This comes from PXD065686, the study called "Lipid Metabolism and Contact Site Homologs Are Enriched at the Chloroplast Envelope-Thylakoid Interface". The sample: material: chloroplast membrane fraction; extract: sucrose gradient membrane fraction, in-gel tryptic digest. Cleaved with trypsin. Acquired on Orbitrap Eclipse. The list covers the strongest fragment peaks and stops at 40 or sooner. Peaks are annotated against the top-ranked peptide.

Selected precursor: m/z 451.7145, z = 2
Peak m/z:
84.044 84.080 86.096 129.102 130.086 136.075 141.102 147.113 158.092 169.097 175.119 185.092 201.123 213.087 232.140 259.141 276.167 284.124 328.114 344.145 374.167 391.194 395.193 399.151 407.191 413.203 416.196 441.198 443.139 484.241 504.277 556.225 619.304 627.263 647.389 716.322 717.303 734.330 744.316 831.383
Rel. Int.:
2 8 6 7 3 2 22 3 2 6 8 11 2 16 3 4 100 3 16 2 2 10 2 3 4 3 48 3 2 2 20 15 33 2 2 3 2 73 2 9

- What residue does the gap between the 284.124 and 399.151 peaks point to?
  The distance between the peaks is 115.027, which fits the residue mass of aspartate (D), 115.027.

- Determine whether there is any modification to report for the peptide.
  No.

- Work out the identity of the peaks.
  175.119 y1, 276.167 y2, 391.194 y3, 504.277 y4, 619.304 y5, 734.330 y6, 831.383 y7, 416.196 y7++, 169.097 b2, 284.124 b3, 399.151 b4, 627.263 b6, 158.092 y1-NH3, 259.141 y2-NH3, 374.167 y3-NH3, 716.322 y6-H2O, 717.303 y6-NH3, 407.191 y7-H2O++, 141.102 a2, 185.092 internal-PD-CO, 213.087 internal-PD, 328.114 internal-PDD, 344.145 internal-DDL, 441.198 internal-PDDL, 556.225 internal-PDDLD, 86.096 imm L/I

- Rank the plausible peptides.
  #1 APDDLDTR (prob. 99%)

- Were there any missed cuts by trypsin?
  There are none.

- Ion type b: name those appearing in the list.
  b2, b3, b4 and b6.

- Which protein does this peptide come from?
  D-3-phosphoglycerate dehydrogenase (KIW84_065891, A0A9D4WGM7, Pisum sativum), residues 410 to 417 (not unique: other genes encoding it, 1).

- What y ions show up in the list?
  y1, y2, y3, y4, y5, y6 and y7.